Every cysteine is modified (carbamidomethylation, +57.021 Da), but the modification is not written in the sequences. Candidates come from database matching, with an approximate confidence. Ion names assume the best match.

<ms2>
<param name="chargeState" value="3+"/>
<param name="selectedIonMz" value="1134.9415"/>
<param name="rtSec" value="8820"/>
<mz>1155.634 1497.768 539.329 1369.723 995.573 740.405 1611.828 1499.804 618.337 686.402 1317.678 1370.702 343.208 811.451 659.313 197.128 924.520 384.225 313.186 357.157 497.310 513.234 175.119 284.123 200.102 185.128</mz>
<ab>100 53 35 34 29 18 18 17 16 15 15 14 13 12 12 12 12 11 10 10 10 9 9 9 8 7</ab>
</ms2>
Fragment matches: 175.119 y1; 343.208 y3; 539.329 y5; 686.402 y6; 1155.634 y10; 1369.723 y12; 1497.768 y14; 185.128 b2; 384.225 b4; 497.310 b5; 740.405 b7; 924.520 b9; 995.573 b10; 197.128 internal VP; 200.102 internal AQ; 313.186 internal LAQ; 357.157 internal PVC
Top candidate: ALAQLWGLAAPSAEQALTLGADVPVCLFPVPAR
Probability correct: 90%
Mods: only the fixed ones | Precursor mass error: -4.2 ppm | Backbone bonds with an ion: 13 of 32 | Protein's organism: Ruegeria pomeroyi | Observed mass: 3401.803 Da

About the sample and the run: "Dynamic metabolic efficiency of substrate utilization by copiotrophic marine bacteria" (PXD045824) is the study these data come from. Species in the dataset: Alteromonas macleodii and Ruegeria pomeroyi DSS-3. The sample: strain: DSS-3; material: cells; medium: acetate. The proteins were cleaved with trypsin. MS/MS acquired on Orbitrap Fusion.